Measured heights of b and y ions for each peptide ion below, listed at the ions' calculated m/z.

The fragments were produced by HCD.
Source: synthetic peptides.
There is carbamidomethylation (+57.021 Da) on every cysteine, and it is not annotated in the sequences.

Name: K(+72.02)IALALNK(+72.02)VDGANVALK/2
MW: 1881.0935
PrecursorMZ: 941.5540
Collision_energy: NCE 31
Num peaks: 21
147.113 63 y1
260.197 26 y2
314.207 84 b2
331.234 16 y3
385.245 100 b3
430.302 13 y4
498.329 28 b4
569.366 20 b5
615.382 5 y6
672.404 41 y7
682.450 5 b6
787.431 30 y8
796.493 4 b7
886.499 2 y9
996.609 5 b8
1200.658 33 y11
1267.726 5 b11
1313.742 46 y12
1384.779 54 y13
1497.864 12 y14
1568.901 6 y15

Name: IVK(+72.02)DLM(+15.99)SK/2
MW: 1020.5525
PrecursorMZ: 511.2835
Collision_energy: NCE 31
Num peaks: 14
147.113 28 y1
213.160 34 b2
234.145 10 y2
381.180 15 y3
405.207 28 y6++
413.276 12 b3
454.742 40 y7++
494.264 32 y4
528.303 1 b4
609.291 37 y5
641.387 1 b5
809.407 100 y6
875.454 2 b7
908.476 28 y7

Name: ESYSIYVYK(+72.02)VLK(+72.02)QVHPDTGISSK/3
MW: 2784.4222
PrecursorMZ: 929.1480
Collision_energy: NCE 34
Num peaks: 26
147.113 15 y1
217.082 15 b2
234.145 14 y2
321.177 25 y3
354.182 4 y7++
380.145 6 b3
467.177 7 b4
491.282 6 y5
592.330 26 y6
684.859 6 y12++
707.357 10 y7
741.402 8 y13++
790.936 13 y14++
804.410 100 y8
890.994 14 y15++
941.469 33 y9
972.525 24 y16++
1022.060 6 y17++
1040.537 20 y10
1103.591 10 y18++
1160.133 13 y19++
1168.596 22 y11
1205.573 5 b9
1368.712 25 y12
1481.796 31 y13
1580.864 18 y14

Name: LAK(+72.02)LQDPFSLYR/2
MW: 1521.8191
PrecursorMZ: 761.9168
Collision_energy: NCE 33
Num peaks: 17
175.119 10 y1
185.128 5 b2
338.182 7 y2
385.245 60 b3
451.266 3 y3
498.329 3 b4
538.298 5 y4
626.387 1 b5
669.856 1 y10++
685.367 2 y5
741.414 1 b6
782.420 100 y6
897.446 25 y7
1025.505 44 y8
1138.589 44 y9
1338.705 8 y10
1409.742 3 y11

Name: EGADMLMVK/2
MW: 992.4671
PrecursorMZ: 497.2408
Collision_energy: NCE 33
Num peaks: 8
147.113 100 y1
187.071 14 b2
246.181 32 y2
377.222 30 y3
490.306 31 y4
621.346 20 y5
736.373 23 y6
864.432 8 y8

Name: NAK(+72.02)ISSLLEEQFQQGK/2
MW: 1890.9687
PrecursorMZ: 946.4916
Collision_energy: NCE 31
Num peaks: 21
147.113 6 y1
186.087 4 b2
204.134 6 y2
332.193 7 y3
386.203 100 b3
460.251 8 y4
497.235 1 y8++
499.287 8 b4
607.320 12 y5
643.335 1 b11++
735.378 9 y6
786.436 1 b7
864.421 10 y7
899.520 1 b8
993.464 16 y8
1106.548 12 y9
1219.632 3 y10
1285.663 1 b11
1306.664 3 y11
1393.696 7 y12
1506.780 2 y13

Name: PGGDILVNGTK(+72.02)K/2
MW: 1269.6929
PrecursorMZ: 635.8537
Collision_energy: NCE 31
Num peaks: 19
147.113 58 y1
155.081 54 b2
212.103 15 b3
327.130 100 b4
347.229 31 y2
440.214 44 b5
448.277 1 y3
505.298 25 y4
553.298 15 b6
587.327 5 y11++
619.341 61 y5
652.366 12 b7
718.409 61 y6
831.493 53 y7
944.578 12 y8
1059.604 3 y9
1116.626 17 y10
1124.595 2 b11
1173.647 22 y11

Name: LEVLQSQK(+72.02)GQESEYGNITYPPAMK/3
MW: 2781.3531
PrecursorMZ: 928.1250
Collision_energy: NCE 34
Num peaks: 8
147.113 16 y1
243.134 36 b2
278.153 9 y2
342.202 27 b3
446.243 12 y4
543.296 100 y5
706.359 12 y6
807.407 15 y7

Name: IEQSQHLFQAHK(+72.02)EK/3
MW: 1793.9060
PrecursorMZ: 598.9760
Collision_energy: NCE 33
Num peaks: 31
147.113 22 y1
243.134 61 b2
276.155 16 y2
307.169 12 y4++
342.687 3 y5++
362.175 4 b6++
371.193 7 b3
458.225 3 b4
476.271 52 y3
480.251 6 y7++
536.793 7 y8++
556.280 3 b9++
605.322 55 y9++
613.330 44 y4
669.352 5 y10++
684.367 41 y5
712.868 46 y11++
723.342 17 b6
760.386 15 b12++
776.897 45 y12++
812.426 30 y6
824.908 10 b13++
836.426 4 b7
841.418 100 y13++
959.495 85 y7
983.495 4 b8
1072.579 49 y8
1111.553 3 b9
1182.590 3 b10
1209.637 31 y9
1424.728 7 y11